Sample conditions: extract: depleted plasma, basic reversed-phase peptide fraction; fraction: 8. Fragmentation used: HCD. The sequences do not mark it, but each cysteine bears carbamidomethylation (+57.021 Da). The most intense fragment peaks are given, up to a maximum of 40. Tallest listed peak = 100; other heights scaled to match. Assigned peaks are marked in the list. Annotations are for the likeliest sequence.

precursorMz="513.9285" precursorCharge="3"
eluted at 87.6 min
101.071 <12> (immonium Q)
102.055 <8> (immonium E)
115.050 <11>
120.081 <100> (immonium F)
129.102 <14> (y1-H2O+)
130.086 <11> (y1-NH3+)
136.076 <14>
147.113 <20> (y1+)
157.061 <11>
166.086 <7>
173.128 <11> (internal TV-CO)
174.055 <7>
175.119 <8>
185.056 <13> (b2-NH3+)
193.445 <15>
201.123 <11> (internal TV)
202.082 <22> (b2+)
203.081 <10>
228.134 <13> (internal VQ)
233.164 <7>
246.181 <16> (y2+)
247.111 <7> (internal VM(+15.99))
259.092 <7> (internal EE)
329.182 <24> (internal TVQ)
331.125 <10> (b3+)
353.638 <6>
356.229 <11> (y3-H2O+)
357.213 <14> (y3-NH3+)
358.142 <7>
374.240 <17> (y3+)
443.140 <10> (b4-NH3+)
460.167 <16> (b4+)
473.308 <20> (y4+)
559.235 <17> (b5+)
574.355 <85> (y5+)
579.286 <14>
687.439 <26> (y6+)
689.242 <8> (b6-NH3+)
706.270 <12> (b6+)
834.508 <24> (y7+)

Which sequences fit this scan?
SNEEVM(+15.99)FLTVQVK
Confidence in the match: 99%
Lower-ranked matches: none

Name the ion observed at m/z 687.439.
The ion y6+ accounts for m/z 687.439: the last 6 residues (LTVQVK), charge 1+.

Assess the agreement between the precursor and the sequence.
Computed m/z 513.9290, giving -0.9 ppm error.